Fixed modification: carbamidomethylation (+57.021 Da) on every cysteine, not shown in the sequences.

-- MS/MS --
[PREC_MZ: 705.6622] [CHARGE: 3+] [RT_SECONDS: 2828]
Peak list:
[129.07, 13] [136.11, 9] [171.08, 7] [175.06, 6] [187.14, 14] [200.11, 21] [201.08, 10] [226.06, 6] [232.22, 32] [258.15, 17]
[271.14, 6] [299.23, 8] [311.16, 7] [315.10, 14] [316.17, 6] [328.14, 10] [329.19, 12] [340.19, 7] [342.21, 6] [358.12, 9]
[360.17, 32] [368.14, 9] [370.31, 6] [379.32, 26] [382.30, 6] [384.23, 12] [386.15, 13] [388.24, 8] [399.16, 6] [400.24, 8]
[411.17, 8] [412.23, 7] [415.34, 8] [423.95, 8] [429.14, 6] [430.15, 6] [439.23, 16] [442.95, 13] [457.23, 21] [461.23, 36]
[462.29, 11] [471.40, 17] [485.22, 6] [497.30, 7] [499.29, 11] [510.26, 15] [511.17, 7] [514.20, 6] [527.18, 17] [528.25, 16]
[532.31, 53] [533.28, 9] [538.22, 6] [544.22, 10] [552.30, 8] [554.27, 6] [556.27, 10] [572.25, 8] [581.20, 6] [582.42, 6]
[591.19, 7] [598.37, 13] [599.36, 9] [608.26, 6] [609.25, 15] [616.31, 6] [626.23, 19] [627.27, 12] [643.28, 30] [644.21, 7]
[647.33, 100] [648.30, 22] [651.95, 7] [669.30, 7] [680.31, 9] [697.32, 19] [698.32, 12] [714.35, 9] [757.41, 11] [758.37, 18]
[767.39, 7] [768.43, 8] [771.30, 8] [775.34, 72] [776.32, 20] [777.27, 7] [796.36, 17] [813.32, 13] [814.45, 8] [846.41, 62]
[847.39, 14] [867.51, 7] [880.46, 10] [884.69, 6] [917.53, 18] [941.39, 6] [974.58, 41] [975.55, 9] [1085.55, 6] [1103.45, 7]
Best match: ADENNVAVAGAEGAAQDATQGR (confident, 99%)
Mods: none | Formula: C83H135N29O36 | Calculated monoisotopic mass: 2113.9625 Da | Precursor error: +1.1 ppm | Matched intensity: 57% | Bonds covered: 18 of 21 | From protein: Small ribosomal subunit protein uS5 (rpsE, A0A147IT78) | Position in protein: 2-23 | Order not fixed by the main ion series: A1-D2, E3-N5
Peak annotations:
y6: 647.33
y7: 775.34
y8: 846.41
y5: 532.31
y10: 974.58
y4: 461.23
y3: 360.17
y2: 232.22
b6: 643.28
y6 isotope: 648.30
y7 isotope: 776.32
b6-NH3 or b14-H2O++: 626.23
b7-NH3: 697.32
y7-NH3: 758.37
y9: 917.53
b5-NH3: 527.18
b8-NH3: 796.36
y8 isotope: 847.39
b2: 187.14
b8: 813.32
y7-H2O: 757.41
y4 isotope: 462.29
b5: 544.22
b7: 714.35
y10 isotope: 975.55
y5 isotope: 533.28
y7++: 388.24
y8++: 423.95
b8 isotope: 814.45
y11++: 552.30
y11: 1103.45
y14++: 651.95
b6 isotope: 644.21
b10: 941.39
y13++: 616.31
y3-H2O: 342.21
y1: 175.06
y11-H2O: 1085.55

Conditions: Organisms in this study: Rhizobium sp. Leaf68 and Sphingomonas sp. Leaf257. Enzyme: trypsin. The mass spectrometer used was Orbitrap Fusion, with HCD as the fragmentation method. Expect fragment mass errors of up to 0.5 m/z.